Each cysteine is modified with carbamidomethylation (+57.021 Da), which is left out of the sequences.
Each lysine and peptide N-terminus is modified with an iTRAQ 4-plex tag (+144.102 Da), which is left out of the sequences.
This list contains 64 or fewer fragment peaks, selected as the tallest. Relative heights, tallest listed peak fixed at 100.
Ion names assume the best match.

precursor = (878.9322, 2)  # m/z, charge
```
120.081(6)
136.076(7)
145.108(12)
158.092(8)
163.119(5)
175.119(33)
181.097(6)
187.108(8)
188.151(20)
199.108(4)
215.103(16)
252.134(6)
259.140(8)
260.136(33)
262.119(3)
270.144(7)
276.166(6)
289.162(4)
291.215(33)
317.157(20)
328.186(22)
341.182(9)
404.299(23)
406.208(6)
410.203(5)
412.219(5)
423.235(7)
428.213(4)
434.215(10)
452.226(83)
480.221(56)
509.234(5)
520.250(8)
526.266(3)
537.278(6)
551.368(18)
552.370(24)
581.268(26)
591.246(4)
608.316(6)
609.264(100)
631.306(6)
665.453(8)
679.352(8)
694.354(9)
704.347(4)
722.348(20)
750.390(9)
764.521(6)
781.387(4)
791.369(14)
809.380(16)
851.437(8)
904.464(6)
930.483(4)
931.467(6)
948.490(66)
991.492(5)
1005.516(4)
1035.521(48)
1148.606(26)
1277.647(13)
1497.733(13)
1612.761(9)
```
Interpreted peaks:
* 175.119 = y1
* 276.166 = y2
* 423.235 = y3
* 537.278 = y4
* 608.316 = y5
* 679.352 = y6
* 750.390 = y7
* 851.437 = y8
* 948.490 = y9
* 1035.521 = y10
* 1148.606 = y11
* 1277.647 = y12
* 1497.733 = y14
* 260.136 = b1
* 317.157 = b2
* 480.221 = b3
* 609.264 = b4
* 722.348 = b5
* 809.380 = b6
* 158.092 = y1-17
* 259.140 = y2-17
* 406.208 = y3-17
* 520.250 = y4-17
* 930.483 = y9-18
* 931.467 = y9-17
* 791.369 = b6-18
* 289.162 = a2
* 452.226 = a3
* 581.268 = a4
* 694.354 = a5
* 781.387 = a6
* 181.097 = internal PT-18
* 199.108 = internal PT
* 252.134 = internal PTA-18
* 262.119 = internal NF
* 270.144 = internal PTA
* 341.182 = internal PTAA
* 412.219 = internal PTAAA
* 526.266 = internal PTAAAN
* 120.081 = F immonium
* 136.076 = Y immonium
* 145.108 = intact tag
Proposed peptide: N(+0.98)GYELSPTAAANFTR (very high)
Explained intensity: 75%; Protein's organism: Mus musculus; Precursor neutral mass: 1755.850 Da; Order not shown by the fragments: none

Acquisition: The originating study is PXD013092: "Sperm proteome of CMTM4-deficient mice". The sample analysed here came from Mus musculus. The sample: material: sperm; itraq mix: Cmtm4 knockout and wild type. The digestion used trypsin. Spectra were acquired on Q Exactive.